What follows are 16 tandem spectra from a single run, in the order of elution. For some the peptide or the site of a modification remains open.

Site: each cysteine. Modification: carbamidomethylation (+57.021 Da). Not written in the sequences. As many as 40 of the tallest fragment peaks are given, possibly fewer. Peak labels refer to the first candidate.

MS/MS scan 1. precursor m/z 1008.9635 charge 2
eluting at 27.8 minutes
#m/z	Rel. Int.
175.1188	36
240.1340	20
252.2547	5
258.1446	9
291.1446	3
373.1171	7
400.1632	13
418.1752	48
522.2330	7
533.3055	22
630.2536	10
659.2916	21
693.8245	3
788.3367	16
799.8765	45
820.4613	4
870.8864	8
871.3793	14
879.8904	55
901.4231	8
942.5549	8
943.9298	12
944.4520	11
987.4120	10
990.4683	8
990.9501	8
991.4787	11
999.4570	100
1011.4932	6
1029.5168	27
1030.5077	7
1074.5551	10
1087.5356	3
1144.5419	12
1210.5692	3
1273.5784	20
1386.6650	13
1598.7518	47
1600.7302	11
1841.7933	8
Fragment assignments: y1+ at 175.12, y4+ at 522.23, y5+ at 659.29, y6+ at 788.34, y7+ at 901.42, y8+ at 1029.52, y9+ at 1144.54, y10+ at 1273.58, y11+ at 1386.67, y13+ at 1598.75, y13++ at 799.88, y14++ at 879.89, y15++ at 943.93, b2+ at 258.14, b3+ at 418.18, b5+ at 630.25, b8+ at 987.41, b15+ at 1841.79, y8-H2O+ at 1011.49, y14-H2O++ at 870.89, y14-NH3++ at 871.38, b2-H2O+ at 240.13, b3-H2O+ at 400.16, b10-H2O+ at 1210.57, precursor-H2O++ at 999.46, int(CPD) at 373.12
Interpretation: EKCPDIEDKIEHTMDR via the M+1 peak
Probability: 99%

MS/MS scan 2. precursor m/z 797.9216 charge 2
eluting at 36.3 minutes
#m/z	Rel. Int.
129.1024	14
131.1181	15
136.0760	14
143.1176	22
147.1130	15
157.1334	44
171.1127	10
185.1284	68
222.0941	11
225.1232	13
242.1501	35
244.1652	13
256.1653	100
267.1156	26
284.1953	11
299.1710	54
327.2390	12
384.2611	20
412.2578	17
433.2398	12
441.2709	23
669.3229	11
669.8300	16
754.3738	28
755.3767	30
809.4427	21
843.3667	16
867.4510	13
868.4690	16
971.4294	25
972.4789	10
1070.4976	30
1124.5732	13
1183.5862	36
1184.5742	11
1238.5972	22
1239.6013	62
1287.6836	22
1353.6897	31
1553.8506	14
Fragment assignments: y1+ at 147.11, y4+ at 433.24, y7+ at 754.37, y8+ at 867.45, y12+ at 1238.60, b2+ at 185.13, b3+ at 256.17, y1-H2O+ at 129.10, a2+ at 157.13, int(IAV) at 284.20, int(QLG) at 299.17, imm(Y) at 136.08, y7+ 13C at 755.38, y12+ 13C at 1239.60
Interpretation: AIAVN(deam)GAQLGTYSQAK via the M+2 peak
Probability: 45%
Also possible: AIAVNGAQ(deam)LGTYSQAK via the M+2 peak - 30%

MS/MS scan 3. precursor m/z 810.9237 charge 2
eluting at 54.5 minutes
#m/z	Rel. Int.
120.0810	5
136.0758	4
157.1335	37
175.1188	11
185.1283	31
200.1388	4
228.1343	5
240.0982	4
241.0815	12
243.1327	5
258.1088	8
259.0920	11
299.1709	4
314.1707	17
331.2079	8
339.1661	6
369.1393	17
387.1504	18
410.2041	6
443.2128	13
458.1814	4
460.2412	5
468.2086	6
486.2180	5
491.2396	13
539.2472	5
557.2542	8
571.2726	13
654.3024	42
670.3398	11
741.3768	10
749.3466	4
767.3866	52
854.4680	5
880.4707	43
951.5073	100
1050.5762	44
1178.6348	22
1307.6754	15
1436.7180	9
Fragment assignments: y1+ at 175.12, y3+ at 331.21, y4+ at 491.24, y5+ at 654.30, y6+ at 767.39, y7+ at 880.47, y8+ at 951.51, y9+ at 1050.58, y10+ at 1178.63, y11+ at 1307.68, y12+ at 1436.72, b2+ at 185.13, b3+ at 314.17, b4+ at 443.21, b5+ at 571.27, b6+ at 670.34, b7+ at 741.38, b8+ at 854.47, a2+ at 157.13, int(QV-CO) at 200.14, int(QV) at 228.13, int(EQ-H2O) at 240.10, int(EE-H2O) at 241.08, int(IE) at 243.13, int(EQ) at 258.11, int(EE) at 259.09, int(QVA) at 299.17, int(EEQ-H2O) at 369.14, int(EEQ) at 387.15, int(EEQV) at 486.22, imm(Y) at 136.08
Interpretation: AIEEQVAIIYCGVR
Probability: 99%

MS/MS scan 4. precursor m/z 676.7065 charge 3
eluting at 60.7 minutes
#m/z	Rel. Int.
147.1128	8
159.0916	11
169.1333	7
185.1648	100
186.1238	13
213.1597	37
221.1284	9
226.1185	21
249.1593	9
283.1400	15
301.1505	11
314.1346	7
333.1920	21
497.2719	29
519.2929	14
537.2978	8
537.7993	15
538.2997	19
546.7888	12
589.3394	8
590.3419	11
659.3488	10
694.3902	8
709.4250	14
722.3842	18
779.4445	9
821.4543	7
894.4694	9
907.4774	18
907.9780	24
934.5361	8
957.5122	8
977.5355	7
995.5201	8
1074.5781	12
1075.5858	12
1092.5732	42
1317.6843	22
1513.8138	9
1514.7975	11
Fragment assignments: y1+ at 147.11, y2+ at 333.19, y4+ at 519.29, y6+ at 779.44, y7+ at 894.47, y8+ at 995.52, y9+ at 1092.57, y9++ at 546.79, y11+ at 1317.68, y11++ at 659.35, y13+ at 1513.81, y14++ at 821.45, y16++ at 907.48, b2+ at 213.16, b7+ at 709.43, b9+ at 934.54, a2+ at 185.16, int(GK) at 186.12, int(PQ) at 226.12, int(DGK) at 301.15, int(PTD) at 314.13, imm(W) at 159.09, y16++ 13C at 907.98
Interpretation: IVDGKPVPQPTDFISVWK via the M+2 peak
Probability: 99%

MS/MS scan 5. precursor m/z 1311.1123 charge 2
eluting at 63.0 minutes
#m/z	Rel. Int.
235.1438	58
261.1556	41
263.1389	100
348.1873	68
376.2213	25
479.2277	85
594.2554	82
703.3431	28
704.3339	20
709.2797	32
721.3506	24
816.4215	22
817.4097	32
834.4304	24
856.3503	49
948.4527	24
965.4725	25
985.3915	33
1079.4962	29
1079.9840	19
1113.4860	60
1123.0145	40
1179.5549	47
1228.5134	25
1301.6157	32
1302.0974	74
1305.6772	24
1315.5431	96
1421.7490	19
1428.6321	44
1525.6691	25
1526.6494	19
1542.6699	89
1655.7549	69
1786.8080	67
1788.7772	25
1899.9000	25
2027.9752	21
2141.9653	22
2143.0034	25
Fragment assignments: y2+ at 261.16, y3+ at 348.19, y4+ at 479.23, y5+ at 594.26, y6+ at 709.28, y7+ at 856.35, y8+ at 985.39, y9+ at 1113.49, y10+ at 1228.51, y11+ at 1315.54, y12+ at 1428.63, y13+ at 1542.67, y14+ at 1655.75, y15+ at 1786.81, y16+ at 1899.90, y19++ at 1079.50, y20++ at 1123.01, y21++ at 1179.55, b2+ at 263.14, b3+ at 376.22, b7+ at 721.35, b8+ at 834.43, b9+ at 965.47, b12+ at 1305.68, b7-H2O+ at 703.34, b8-H2O+ at 816.42, b8-NH3+ at 817.41, b9-NH3+ at 948.45, a2+ at 235.14, precursor-H2O++ at 1301.62, precursor-NH3++ at 1302.10
Interpretation: VYLSGNSLMLNISDKEFDDMSNK via the M+1 peak
Probability: 99%

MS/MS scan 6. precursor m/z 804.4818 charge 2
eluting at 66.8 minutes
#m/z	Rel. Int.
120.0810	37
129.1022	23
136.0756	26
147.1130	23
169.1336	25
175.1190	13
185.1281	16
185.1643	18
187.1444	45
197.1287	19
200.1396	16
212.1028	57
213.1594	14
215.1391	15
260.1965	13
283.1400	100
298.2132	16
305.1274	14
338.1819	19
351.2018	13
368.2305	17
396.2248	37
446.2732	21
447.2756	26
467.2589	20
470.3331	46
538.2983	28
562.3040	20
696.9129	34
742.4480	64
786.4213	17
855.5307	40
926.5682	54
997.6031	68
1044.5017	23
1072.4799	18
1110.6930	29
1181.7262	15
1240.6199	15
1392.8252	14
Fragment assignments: y1+ at 147.11, y2+ at 260.20, y4+ at 470.33, y7+ at 742.45, y8+ at 855.53, y9+ at 926.57, y10+ at 997.60, y11+ at 1110.69, y12+ at 1181.73, y14+ at 1392.83, y14++ at 696.91, b2+ at 215.14, y1-H2O+ at 129.10, b2-H2O+ at 197.13, a2+ at 187.14, int(AL) at 185.13, int(PN) at 212.10, int(PNA) at 283.14, int(LPNA) at 396.22, int(PNALA) at 467.26, int(PNALAA) at 538.30
Interpretation: TLPNALAAIGNTPLIK via the M+1 peak
Probability: 99%

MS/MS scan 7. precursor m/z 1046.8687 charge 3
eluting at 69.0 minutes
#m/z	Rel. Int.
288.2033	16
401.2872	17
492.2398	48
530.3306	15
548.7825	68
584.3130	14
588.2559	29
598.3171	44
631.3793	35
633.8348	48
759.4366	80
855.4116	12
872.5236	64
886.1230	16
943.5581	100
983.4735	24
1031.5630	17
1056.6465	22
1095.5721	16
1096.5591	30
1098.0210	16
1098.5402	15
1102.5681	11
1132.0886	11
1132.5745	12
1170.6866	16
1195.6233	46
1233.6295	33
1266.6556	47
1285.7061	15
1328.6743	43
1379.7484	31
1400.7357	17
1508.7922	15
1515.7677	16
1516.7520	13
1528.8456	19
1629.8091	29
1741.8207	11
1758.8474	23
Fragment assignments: y2+ at 288.20, y3+ at 401.29, y4+ at 530.33, y5+ at 631.38, y6+ at 759.44, y7+ at 872.52, y8+ at 943.56, y9+ at 1056.65, y10+ at 1170.69, y11+ at 1285.71, y12+ at 1400.74, y13+ at 1515.77, y14+ at 1629.81, y15+ at 1758.85, b5+ at 588.26, b8+ at 855.41, b9+ at 983.47, b9++ at 492.24, b10+ at 1096.56, b10++ at 548.78, b11+ at 1195.62, b11++ at 598.32, b12+ at 1266.66, b12++ at 633.83, b13+ at 1379.75, b14+ at 1508.79, b20++ at 1098.02, y15-NH3+ at 1741.82
Interpretation: ACEARPGLQLVAIENDDDNLAIQTELIR via the M+1 peak
Probability: 99%

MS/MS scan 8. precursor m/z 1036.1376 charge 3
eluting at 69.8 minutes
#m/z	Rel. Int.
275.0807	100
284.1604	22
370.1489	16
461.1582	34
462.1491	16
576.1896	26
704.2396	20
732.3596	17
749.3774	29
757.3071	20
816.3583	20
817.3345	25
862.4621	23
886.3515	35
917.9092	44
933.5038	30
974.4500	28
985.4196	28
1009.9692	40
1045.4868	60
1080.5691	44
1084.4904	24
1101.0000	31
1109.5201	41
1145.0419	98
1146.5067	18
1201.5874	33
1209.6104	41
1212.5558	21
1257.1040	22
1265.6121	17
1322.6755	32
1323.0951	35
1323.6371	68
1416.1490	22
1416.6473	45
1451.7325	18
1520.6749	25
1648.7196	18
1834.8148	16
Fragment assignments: y5+ at 757.31, y6+ at 886.35, y7+ at 985.42, y8+ at 1084.49, y9+ at 1212.56, y12+ at 1520.67, y13+ at 1648.72, y14+ at 1834.81, y14++ at 917.91, y15++ at 974.45, y16++ at 1009.97, y17++ at 1045.49, y18++ at 1109.52, y19++ at 1145.04, y20++ at 1201.59, y21++ at 1265.61, y22++ at 1323.10, y23++ at 1416.15, b2+ at 275.08, b3+ at 461.16, b4+ at 576.19, b5+ at 704.24, b6+ at 817.33, y13-NH3++ at 816.36, y18-NH3++ at 1101.00, y21-NH3++ at 1257.10, y23++ 13C at 1416.65
Interpretation: NCWDQLAQAALWQGNHQVVEMCYQR via the M+1 peak
Probability: 99%

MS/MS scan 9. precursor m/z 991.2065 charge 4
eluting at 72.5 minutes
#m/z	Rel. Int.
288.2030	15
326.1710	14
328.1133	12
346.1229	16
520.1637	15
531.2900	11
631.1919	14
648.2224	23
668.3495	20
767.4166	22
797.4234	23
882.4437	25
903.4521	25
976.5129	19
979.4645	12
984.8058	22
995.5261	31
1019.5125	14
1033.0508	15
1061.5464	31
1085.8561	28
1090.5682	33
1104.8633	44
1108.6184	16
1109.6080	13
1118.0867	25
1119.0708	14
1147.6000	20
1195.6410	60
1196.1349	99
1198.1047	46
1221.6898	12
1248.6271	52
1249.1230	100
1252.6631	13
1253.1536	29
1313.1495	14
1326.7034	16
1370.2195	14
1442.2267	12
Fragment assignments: y2+ at 288.20, y4+ at 531.29, y5+ at 668.35, y6+ at 767.42, y7+ at 882.44, y8+ at 995.53, y9+ at 1108.62, y10+ at 1221.69, y16++ at 976.51, y17++ at 1033.05, y18++ at 1090.57, y20++ at 1195.64, y20+++ at 797.42, y21++ at 1252.66, b4+ at 520.16, b6+ at 648.22, b6-NH3+ at 631.19, int(PID) at 326.17, y20++ 13C at 1196.13
Interpretation: NMNCGAGPDCGSSFNPIDLTEEDKQLILDVHNELR via the M+3 peak
Probability: 50%
Also possible: NMNCGAGPDCGSSFN(deam)PIDLTEEDKQLILDVHNELR via the M+2 peak - 40%
A deamidated peptide is hard to tell from a heavier isotope of the unmodified one.

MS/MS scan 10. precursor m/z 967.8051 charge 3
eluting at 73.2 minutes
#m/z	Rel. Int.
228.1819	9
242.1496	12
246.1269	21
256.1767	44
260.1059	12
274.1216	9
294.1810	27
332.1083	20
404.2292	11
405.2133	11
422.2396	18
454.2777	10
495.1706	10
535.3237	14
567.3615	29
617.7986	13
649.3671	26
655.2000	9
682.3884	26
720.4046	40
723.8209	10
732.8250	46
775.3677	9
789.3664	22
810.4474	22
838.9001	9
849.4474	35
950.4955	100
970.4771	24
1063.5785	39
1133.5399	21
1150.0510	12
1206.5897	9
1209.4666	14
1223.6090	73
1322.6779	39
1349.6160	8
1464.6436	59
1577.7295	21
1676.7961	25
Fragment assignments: y2+ at 294.18, y3+ at 422.24, y4+ at 535.32, y5+ at 649.37, y6+ at 720.40, y7+ at 849.45, y8+ at 950.50, y9+ at 1063.58, y10+ at 1223.61, y11+ at 1322.68, b2+ at 256.18, b4+ at 454.28, b5+ at 567.36, b6+ at 682.39, b7+ at 810.45, b8+ at 970.48, b9+ at 1133.54, b10++ at 617.80, b11+ at 1349.62, b12+ at 1464.64, b12++ at 732.83, b13+ at 1577.73, b13++ at 789.37, b14+ at 1676.80, b14++ at 838.90, y3-H2O+ at 404.23, y3-NH3+ at 405.21, y10-NH3+ at 1206.59, b12-H2O++ at 723.82, a2+ at 228.18, int(LQ) at 242.15, int(CI-CO) at 246.13, int(VC) at 260.11, int(CI) at 274.12, int(TDD) at 332.11, int(YTDD) at 495.17
Interpretation: RVPTIDQCYTDDIVCITEANLQFK via the M+2 peak
Probability: 99%

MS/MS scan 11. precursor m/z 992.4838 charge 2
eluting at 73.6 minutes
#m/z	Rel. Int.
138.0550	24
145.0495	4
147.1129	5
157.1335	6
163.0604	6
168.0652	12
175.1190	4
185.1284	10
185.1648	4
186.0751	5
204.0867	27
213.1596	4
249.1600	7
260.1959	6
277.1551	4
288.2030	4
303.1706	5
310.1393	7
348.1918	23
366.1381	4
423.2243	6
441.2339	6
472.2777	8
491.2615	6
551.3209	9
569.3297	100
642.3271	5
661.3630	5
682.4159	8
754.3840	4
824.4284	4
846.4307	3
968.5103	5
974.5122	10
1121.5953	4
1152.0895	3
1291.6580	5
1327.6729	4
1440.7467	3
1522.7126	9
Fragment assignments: y1+ at 147.11, y2+ at 260.20, y4+ at 472.28, y5+ at 569.33, y6+ at 682.42, y8+ at 974.51, y9+ at 1121.60, y13+ at 1522.71, b2+ at 185.13, b3+ at 348.19, y5-H2O+ at 551.32, a2+ at 157.13, int(LY-CO) at 249.16, int(LY) at 277.16, int(PPD) at 310.14, int(LPPD) at 423.22
Interpretation: ALYLGDNDFEYLPPDIK via the M+1 peak
Probability: 50%
Also possible: ALYLGDN(deam)DFEYLPPDIK - 35%
A deamidated peptide is hard to tell from a heavier isotope of the unmodified one.

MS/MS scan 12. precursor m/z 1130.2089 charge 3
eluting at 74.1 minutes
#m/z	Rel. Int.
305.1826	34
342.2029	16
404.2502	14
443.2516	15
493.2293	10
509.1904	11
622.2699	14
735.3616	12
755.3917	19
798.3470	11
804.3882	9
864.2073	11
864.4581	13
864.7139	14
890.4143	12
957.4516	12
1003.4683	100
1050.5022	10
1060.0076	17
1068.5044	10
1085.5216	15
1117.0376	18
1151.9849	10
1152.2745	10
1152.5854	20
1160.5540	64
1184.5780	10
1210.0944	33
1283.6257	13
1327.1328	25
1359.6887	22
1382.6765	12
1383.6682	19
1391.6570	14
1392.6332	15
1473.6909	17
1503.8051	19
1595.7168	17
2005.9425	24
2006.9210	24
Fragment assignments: y3+ at 305.18, y4+ at 404.25, y7+ at 755.39, y9+ at 957.45, y10+ at 1085.52, y11+ at 1184.58, y14+ at 1595.72, y14++ at 798.35, y16++ at 890.41, y18+ at 2005.94, y18++ at 1003.47, y19++ at 1060.01, y20++ at 1117.04, y21++ at 1160.55, y22++ at 1210.09, y23++ at 1283.63, y24++ at 1327.13, y25++ at 1391.66, b3+ at 342.20, b4+ at 443.25, b6+ at 735.36, b9+ at 1068.50, b12+ at 1382.68, b7-H2O+ at 804.39, b9-H2O+ at 1050.50, int(LDTY) at 493.23, int(DTYE) at 509.19, b12+ 13C at 1383.67
Interpretation: ILDTYESFVSNLPEAINCHVQSDTSYVTGK via the M+1 peak
Probability: 99%

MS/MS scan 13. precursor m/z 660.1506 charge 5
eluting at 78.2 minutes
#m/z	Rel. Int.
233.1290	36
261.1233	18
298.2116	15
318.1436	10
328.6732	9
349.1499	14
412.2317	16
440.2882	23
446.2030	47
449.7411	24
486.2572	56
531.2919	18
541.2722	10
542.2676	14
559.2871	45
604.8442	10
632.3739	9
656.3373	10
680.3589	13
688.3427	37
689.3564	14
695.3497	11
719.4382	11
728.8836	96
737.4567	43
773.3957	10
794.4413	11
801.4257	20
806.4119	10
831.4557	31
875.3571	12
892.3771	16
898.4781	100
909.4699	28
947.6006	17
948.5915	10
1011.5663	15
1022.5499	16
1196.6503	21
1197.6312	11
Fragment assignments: y4+ at 412.23, y5+ at 541.27, y6+ at 688.34, y7+ at 801.43, y8+ at 898.48, y8++ at 449.74, y9+ at 1011.57, y11+ at 1196.65, y12++ at 680.36, y13++ at 728.88, y13+++ at 486.26, b7+ at 892.38, b7-NH3+ at 875.36, b14-NH3++ at 806.41, precursor-NH3^5 at 656.34, int(PY-CO) at 233.13, int(PY) at 261.12, int(PYG) at 318.14, int(YGQ) at 349.15, int(IKPT) at 440.29, int(PYGQ) at 446.20, int(PYGQL) at 559.29, int(PIFEHA) at 695.35
Interpretation: ITFDDNWPSIKPTLPIPYGQLPIFEHAGK via the M+2 peak
Probability: 90%

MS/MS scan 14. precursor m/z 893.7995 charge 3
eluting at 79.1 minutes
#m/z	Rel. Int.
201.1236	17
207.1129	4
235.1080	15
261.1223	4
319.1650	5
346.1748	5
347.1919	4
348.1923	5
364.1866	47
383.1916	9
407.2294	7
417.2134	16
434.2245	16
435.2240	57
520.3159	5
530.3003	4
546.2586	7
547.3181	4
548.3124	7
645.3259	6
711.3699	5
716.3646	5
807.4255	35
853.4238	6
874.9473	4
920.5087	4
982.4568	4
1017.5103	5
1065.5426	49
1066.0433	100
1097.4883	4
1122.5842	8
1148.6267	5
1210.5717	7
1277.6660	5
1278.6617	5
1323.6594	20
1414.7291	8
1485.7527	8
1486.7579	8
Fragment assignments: y3+ at 347.19, y4+ at 434.22, y7+ at 807.43, y8+ at 920.51, y10+ at 1148.63, y11+ at 1277.67, y12+ at 1414.73, y13+ at 1485.75, y19++ at 1065.54, b2+ at 201.12, b3+ at 364.19, b4+ at 435.22, b5+ at 548.31, b19++ at 1066.04, b20++ at 1122.58, b3-H2O+ at 346.17, b4-H2O+ at 417.21, b5-H2O+ at 530.30, a4+ at 407.23, a5+ at 520.32, int(YA-CO) at 207.11, int(YA) at 235.11, int(PY) at 261.12, int(LYA) at 348.19, int(PGLD) at 383.19, int(PGLDY) at 546.26, int(PGLDYV) at 645.33, y11+ 13C at 1278.66, y13+ 13C at 1486.76
Interpretation: SLYAIPGLDYVAHEDIIPYISAEK via the M+2 peak
Probability: 99%

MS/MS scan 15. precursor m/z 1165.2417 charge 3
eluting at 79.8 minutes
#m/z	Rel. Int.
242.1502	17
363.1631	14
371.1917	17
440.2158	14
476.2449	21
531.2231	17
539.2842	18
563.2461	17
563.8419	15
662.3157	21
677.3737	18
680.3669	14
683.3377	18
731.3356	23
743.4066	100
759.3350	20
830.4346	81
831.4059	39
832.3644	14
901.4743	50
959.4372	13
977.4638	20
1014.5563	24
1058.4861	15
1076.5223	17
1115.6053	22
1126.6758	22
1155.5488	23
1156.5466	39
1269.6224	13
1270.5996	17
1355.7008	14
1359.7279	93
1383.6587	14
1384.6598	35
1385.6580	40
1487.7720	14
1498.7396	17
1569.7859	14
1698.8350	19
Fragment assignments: y5+ at 476.24, y8+ at 743.41, y9+ at 830.43, y10+ at 901.47, y11+ at 1014.56, y12+ at 1115.61, y14+ at 1359.73, y14++ at 680.37, y15+ at 1487.77, b3+ at 363.16, b5+ at 563.25, b6+ at 662.32, b9+ at 977.46, b10+ at 1076.52, b7-H2O+ at 731.34, b9-H2O+ at 959.44, int(PDLTQQ) at 683.34
Interpretation: TNFAEVSVEVVDCPDLTQQPFTLASPGLGGNTK via the M+2 peak
Probability: 90%

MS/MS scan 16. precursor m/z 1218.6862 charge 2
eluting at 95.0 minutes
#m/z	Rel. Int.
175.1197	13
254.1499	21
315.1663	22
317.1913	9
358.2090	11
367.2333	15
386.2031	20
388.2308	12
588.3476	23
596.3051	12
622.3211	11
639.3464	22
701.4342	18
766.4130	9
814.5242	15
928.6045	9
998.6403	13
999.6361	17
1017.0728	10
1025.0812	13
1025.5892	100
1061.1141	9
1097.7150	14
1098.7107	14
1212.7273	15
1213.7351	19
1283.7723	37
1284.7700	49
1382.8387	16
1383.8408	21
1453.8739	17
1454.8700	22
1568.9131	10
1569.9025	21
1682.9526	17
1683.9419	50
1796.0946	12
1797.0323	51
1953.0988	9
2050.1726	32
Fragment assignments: y1+ at 175.12, y3+ at 317.19, y4+ at 388.23, y6+ at 588.35, y7+ at 701.43, y8+ at 814.52, y10+ at 998.64, y11+ at 1097.72, y12+ at 1212.73, y13+ at 1283.77, y14+ at 1382.84, y15+ at 1453.87, y16+ at 1568.91, y17+ at 1683.94, y18+ at 1797.03, y20+ at 1953.10, y21+ at 2050.17, y21++ at 1025.59, y22++ at 1061.11, b3+ at 315.17, b4+ at 386.20, b7+ at 639.35, y21-NH3++ at 1017.07, b7-NH3+ at 622.32, a4+ at 358.21, int(PGV) at 254.15, int(PGVL) at 367.23, y10+ 13C at 999.64, y11+ 13C at 1098.71, y12+ 13C at 1213.74, y13+ 13C at 1284.77, y14+ 13C at 1383.84, y15+ 13C at 1454.87
Interpretation: LSNAPGVLN(deam)DAVADVALLLSLAAAR via the M+1 peak
Probability: 90%

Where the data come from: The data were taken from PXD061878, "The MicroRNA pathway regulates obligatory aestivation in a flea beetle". Source species: Psylliodes chrysocephalus. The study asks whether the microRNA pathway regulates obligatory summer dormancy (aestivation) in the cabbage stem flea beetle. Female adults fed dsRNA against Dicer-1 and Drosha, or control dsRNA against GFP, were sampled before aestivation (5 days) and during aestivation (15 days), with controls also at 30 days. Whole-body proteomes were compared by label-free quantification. Conditions of this sample: material: whole body, adult females (pool of 4). The protein sample was treated with trypsin for digestion. The instrument in this experiment was Q Exactive; ions were fragmented by HCD.